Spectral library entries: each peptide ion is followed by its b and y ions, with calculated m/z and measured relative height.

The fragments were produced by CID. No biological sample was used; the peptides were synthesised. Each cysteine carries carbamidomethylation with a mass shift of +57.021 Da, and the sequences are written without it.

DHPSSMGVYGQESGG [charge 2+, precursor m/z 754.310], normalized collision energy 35
253.09 (5.0) (b2); 349.14 (10.0) (y4); 350.15 (2.0) (b3); 437.18 (1.0) (b4); 477.19 (4.0) (y5); 516.22 (5.0) (b10^2+)
524.21 (7.0) (b5); 534.22 (28.0) (y6); 580.25 (4.0) (b11^2+); 644.77 (26.0) (b12^2+); 655.25 (11.0) (b6); 688.28 (53.0) (b13^2+)
696.80 (3.0) (y14^2+); 697.28 (83.0) (y7); 712.27 (6.0) (b7); 716.79 (21.0) (b14^2+); 796.35 (3.0) (y8); 811.34 (100.0) (b8)
853.37 (16.0) (y9); 974.40 (64.0) (b9); 984.41 (5.0) (y10); 1031.43 (11.0) (b10); 1071.44 (3.0) (y11); 1159.48 (31.0) (b11)
1255.53 (6.0) (y13); 1288.53 (22.0) (b12)

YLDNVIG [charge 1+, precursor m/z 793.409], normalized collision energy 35
392.18 (4.0) (b3); 506.22 (4.0) (b4); 605.29 (100.0) (b5); 718.38 (72.0) (b6)

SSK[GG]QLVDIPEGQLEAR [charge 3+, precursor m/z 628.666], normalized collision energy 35
246.16 (3.0) (y2); 375.20 (2.0) (y3); 379.21 (1.0) (b6^2+); 436.73 (3.0) (b7^2+); 450.23 (100.0) (y8^2+); 488.28 (3.0) (y4)
493.27 (17.0) (b8^2+); 506.77 (6.0) (y9^2+); 541.80 (2.0) (b9^2+); 545.27 (1.0) (b4); 564.29 (4.0) (y10^2+); 606.32 (5.0) (b10^2+)
613.82 (5.0) (y11^2+); 616.34 (5.0) (y5); 658.35 (4.0) (b5); 670.36 (1.0) (y12^2+); 673.36 (6.0) (y6); 698.86 (2.0) (b12^2+)
755.40 (2.0) (b13^2+); 757.42 (8.0) (b6); 802.41 (4.0) (y7); 819.92 (4.0) (b14^2+); 855.46 (3.0) (y14^2+); 872.45 (8.0) (b7)
899.46 (33.0) (y8); 985.53 (28.0) (b8); 1127.57 (2.0) (y10)

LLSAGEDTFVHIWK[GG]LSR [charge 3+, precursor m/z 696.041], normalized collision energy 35
227.18 (8.0) (b2); 314.21 (3.0) (b3); 375.24 (2.0) (y3); 385.24 (1.0) (b4); 442.27 (2.0) (b5); 458.77 (1.0) (y6^2+)
527.30 (3.0) (y7^2+); 571.31 (2.0) (b6); 576.84 (4.0) (y8^2+); 585.79 (2.0) (b11^2+); 617.37 (3.0) (y4); 642.34 (1.0) (b12^2+)
650.37 (2.0) (y9^2+); 686.34 (4.0) (b7); 700.89 (2.0) (y10^2+); 735.37 (1.0) (b13^2+); 758.41 (11.0) (y11^2+); 787.38 (1.0) (b8)
803.45 (6.0) (y5); 822.93 (7.0) (y12^2+); 851.44 (29.0) (y13^2+); 856.44 (2.0) (b14^2+); 886.96 (43.0) (y14^2+); 912.99 (2.0) (b15^2+)
916.54 (5.0) (y6); 930.47 (100.0) (y15^2+); 956.50 (1.0) (b16^2+); 987.02 (8.0) (y16^2+); 1053.60 (2.0) (y7)

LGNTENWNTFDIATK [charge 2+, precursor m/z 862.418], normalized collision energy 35
248.16 (3.0) (y2); 285.16 (2.0) (b3); 319.20 (28.0) (y3); 386.20 (5.0) (b4); 432.28 (25.0) (y4); 515.25 (10.0) (b5)
547.31 (31.0) (y5); 548.28 (5.0) (y9^2+); 605.30 (1.0) (y10^2+); 629.29 (10.0) (b6); 669.82 (2.0) (y11^2+); 694.38 (31.0) (y6)
720.34 (3.0) (y12^2+); 777.37 (9.0) (y13^2+); 795.42 (38.0) (y7); 805.88 (12.0) (y14^2+); 815.37 (15.0) (b7); 909.47 (96.0) (y8)
929.41 (6.0) (b8); 1030.46 (6.0) (b9); 1095.55 (69.0) (y9); 1177.53 (5.0) (b10); 1209.59 (100.0) (y10); 1292.55 (24.0) (b11)
1338.63 (33.0) (y11); 1405.64 (22.0) (b12); 1439.68 (11.0) (y12); 1476.68 (10.0) (b13); 1577.72 (6.0) (b14)